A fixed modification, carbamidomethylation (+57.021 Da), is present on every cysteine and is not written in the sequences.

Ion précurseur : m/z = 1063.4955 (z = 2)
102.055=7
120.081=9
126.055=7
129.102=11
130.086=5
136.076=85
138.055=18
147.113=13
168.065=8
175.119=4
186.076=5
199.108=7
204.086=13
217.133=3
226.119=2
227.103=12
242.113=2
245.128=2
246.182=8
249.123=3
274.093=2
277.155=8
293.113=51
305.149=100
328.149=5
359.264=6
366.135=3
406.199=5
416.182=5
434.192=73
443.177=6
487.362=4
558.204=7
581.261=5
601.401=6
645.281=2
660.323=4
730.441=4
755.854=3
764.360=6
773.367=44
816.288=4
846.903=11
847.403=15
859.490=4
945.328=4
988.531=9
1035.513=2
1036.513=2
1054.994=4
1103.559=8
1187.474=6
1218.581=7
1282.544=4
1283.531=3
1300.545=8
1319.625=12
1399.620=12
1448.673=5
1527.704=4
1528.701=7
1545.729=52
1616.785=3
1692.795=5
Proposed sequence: [Formyl]-IYEFPETDDEEENKLVK (very likely, 85%); or none of these (long shot, 15%)
Mods: formylation on the N-terminus
Theoretical neutral mass: 2124.9739 Da
Error: +1.2 ppm
Matched intensity: 84%
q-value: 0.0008
Precursor neutral mass: 2124.976 Da
Stretches of unproven order: I1-Y2
Labelled peaks:
Imm-E: 102.055
Imm-F: 120.081
y(1)-H2O: 129.102
y(1)-NH3: 130.086
Imm-Y: 136.076
y(1): 147.113
internal PE-CO: 199.108
internal FP-CO: 217.133
internal PE: 227.103
internal FP: 245.128
y(2): 246.182
a(2): 277.155
internal YE: 293.113
b(2): 305.149
internal PET: 328.149
y(3): 359.264
a(3): 406.199
b(3)-H2O: 416.182
b(3): 434.192
internal PETD: 443.177
y(4): 487.362
internal PETDD: 558.204
b(4): 581.261
y(5): 601.401
y(11)^2: 660.323
y(6): 730.441
y(13)-H2O^2: 764.360
y(13)^2: 773.367
y(14)^2: 846.903
y(14)^2 M+1: 847.403
y(7): 859.490
y(8): 988.531
y(9): 1103.559
y(10): 1218.581
y(11): 1319.625
y(12): 1448.673
y(13)-H2O: 1527.704
y(13)-NH3: 1528.701
y(13): 1545.729
y(14): 1692.795

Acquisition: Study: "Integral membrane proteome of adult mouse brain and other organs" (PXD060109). The sample was taken from Mus musculus. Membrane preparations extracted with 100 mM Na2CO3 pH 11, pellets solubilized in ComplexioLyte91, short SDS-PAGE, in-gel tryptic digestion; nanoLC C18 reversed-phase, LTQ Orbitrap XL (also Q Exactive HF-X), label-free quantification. The sample: genotype: wild type; material: forebrain; extract: integral membrane fraction (carbonate-extracted); time: adult. Enzyme used for proteolysis: trypsin.